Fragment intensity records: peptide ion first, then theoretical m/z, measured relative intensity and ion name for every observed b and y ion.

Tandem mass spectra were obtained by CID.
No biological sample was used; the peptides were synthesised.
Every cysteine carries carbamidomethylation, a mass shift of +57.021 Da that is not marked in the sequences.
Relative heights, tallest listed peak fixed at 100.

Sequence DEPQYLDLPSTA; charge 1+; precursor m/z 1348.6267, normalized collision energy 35
488.271 2 y5+
633.251 1 b5+
716.383 2 y7+
746.336 7 b6+
861.362 7 b7+
879.446 2 y8+
974.447 100 b8+
1071.499 3 b9+
1104.557 20 y10+
1158.531 3 b10+
1259.579 19 b11+

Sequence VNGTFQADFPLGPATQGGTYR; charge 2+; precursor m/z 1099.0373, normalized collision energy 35
496.251 2 y4+
519.256 1 b5+
553.273 7 y5+
647.315 2 b6+
681.331 6 y6+
682.852 2 y13++
718.352 1 b7+
782.379 6 y7+
833.379 10 b8+
913.447 3 y17++
950.469 23 y9+
963.971 12 y18++
980.447 20 b9+
992.482 7 y19++
1007.490 47 y10+
1049.503 2 y20++
1077.500 1 b10+
1120.575 4 y11+
1190.584 16 b11+
1217.627 100 y12+
1247.605 8 b12+
1364.696 30 y13+
1415.695 3 b14+
1479.723 19 y14+
1516.743 3 b15+
1550.760 15 y15+
1644.802 5 b16+
1678.818 5 y16+
1701.823 1 b17+
1825.887 1 y17+

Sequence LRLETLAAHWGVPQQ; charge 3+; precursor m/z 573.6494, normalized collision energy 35
372.188 19 y3+
624.846 1 b11++
674.380 100 b12++
722.907 2 b13++
786.936 39 b14++

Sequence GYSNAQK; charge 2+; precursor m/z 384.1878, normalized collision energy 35
147.113 6 y1+
221.092 35 b2+
275.171 2 y2+
308.124 5 b3+
346.208 3 y3+
355.677 2 y6++
460.251 6 y4+
493.204 1 b5+
547.283 100 y5+
621.263 6 b6+

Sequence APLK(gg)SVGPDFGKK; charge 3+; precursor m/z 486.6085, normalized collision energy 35
169.097 11 b2+
240.152 5 y4++
282.181 8 b3+
306.179 5 b5++
332.229 16 y3+
346.192 65 y6++
355.713 5 b6++
374.703 100 y7++
384.224 11 b7++
424.237 14 y8++
432.751 3 b8++
467.753 92 y9++
479.298 22 y4+
524.319 22 b4+
563.798 5 b10++
588.822 54 y10++
594.325 27 y5+
611.351 8 b5+
645.364 76 y11++
656.356 11 b12++
691.377 43 y6+
693.891 68 y12++
710.420 30 b6+
748.399 49 y7+
767.441 24 b7+
847.467 3 y8+
934.499 3 y9+
979.521 3 b9+

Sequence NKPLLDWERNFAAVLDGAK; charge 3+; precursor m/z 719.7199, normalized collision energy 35
243.145 1 b2+
275.171 2 y3+
434.240 1 b7++
673.388 2 y7+
681.393 3 b6+
707.367 3 b11++
738.883 7 y13++
744.425 1 y8+
796.397 3 y14++
827.939 1 b14++
852.939 2 y15++
909.481 2 y16++
941.994 4 b16++
958.007 100 y17++

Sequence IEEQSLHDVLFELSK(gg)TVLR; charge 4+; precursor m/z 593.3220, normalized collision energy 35
175.119 2 y1+
243.134 14 b2+
244.157 2 y5+++
288.203 6 y2+
365.732 4 y5++
372.177 2 b3+
387.271 5 y3+
409.248 7 y6++
419.209 2 b7++
465.790 11 y7++
476.722 2 b8++
488.319 16 y4+
500.235 2 b4+
526.256 7 b9++
530.311 5 y8++
557.646 7 y13+++
582.798 3 b10++
587.267 4 b5+
603.846 2 y9++
624.351 6 y15+++
656.333 6 b11++
660.388 6 y10++
667.037 7 y16+++
695.028 1 b17+++
700.351 2 b6+
709.922 100 y11++
720.854 11 b12++
730.457 7 y5+
732.723 1 b18+++
753.066 42 y18+++
767.435 4 y12++
777.396 4 b13++
817.489 10 y6+
820.912 3 b14++
835.965 4 y13++
930.573 3 y7+
936.023 1 y15++
941.981 1 b15++
952.437 3 b8+
1042.039 2 b17++
1051.505 4 b9+
1059.616 2 y8+
1164.589 2 b10+

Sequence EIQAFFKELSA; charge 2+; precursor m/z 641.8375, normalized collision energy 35
243.134 9 b2+
290.171 5 y3+
347.692 2 y6++
371.193 14 b3+
419.214 5 y4+
432.734 3 b7++
442.230 19 b4+
497.256 9 b8++
520.774 33 y9++
547.309 69 y5+
553.798 44 b9++
577.316 15 y10++
589.298 38 b5+
597.314 99 b10++
694.377 100 y6+
736.366 33 b6+
841.445 51 y7+
864.461 9 b7+
912.483 43 y8+
993.504 23 b8+
1040.541 19 y9+
1106.588 95 b9+

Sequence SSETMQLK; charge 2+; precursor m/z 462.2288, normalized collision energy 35
147.113 18 y1+
175.071 31 b2+
260.197 20 y2+
304.114 9 b3+
310.675 5 y5++
375.197 19 y6++
388.255 16 y3+
405.162 16 b4+
418.713 13 y7++
519.296 32 y4+
536.202 5 b5+
620.344 84 y5+
664.261 8 b6+
749.386 100 y6+
777.345 15 b7+
836.418 5 y7+

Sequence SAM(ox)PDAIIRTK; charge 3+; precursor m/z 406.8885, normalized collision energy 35
159.076 7 b2+
306.112 3 b3+
457.277 65 y8++
517.346 2 y4+
518.192 1 b5+
530.795 100 y9++
566.313 2 y10++

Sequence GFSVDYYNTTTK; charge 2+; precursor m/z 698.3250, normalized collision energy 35
205.097 3 b2+
248.160 3 y2+
292.129 9 b3+
349.208 6 y3+
391.198 6 b4+
450.256 12 y4+
503.230 1 y8++
506.225 12 b5+
552.764 2 y9++
564.299 26 y5+
596.280 24 y10++
669.288 15 b6+
727.362 47 y6+
832.351 8 b7+
890.425 40 y7+
946.394 4 b8+
1005.452 100 y8+
1047.442 3 b9+
1104.521 20 y9+
1148.490 2 b10+
1191.553 23 y10+
1249.537 2 b11+

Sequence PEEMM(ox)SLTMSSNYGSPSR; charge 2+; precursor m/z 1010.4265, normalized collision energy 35
356.145 9 b3+
359.204 16 y3+
446.236 7 y4+
487.186 11 b4+
503.257 25 y5+
634.221 12 b5+
650.304 2 y12++
666.321 21 y6+
693.820 4 y13++
721.253 7 b6+
767.337 11 y14++
780.363 23 y7+
832.857 5 y15++
834.337 14 b7+
867.396 27 y8+
897.379 9 y16++
935.385 45 b8+
954.428 82 y9+
961.900 4 y17++
1066.425 11 b9+
1085.468 57 y10+
1153.457 5 b10+
1186.516 100 y11+
1240.489 2 b11+
1299.600 25 y12+
1354.532 5 b12+
1386.632 34 y13+
1517.596 11 b13+
1533.667 11 y14+
1574.617 4 b14+
1661.649 14 b15+
1664.708 7 y15+
1793.750 11 y16+
1845.734 9 b17+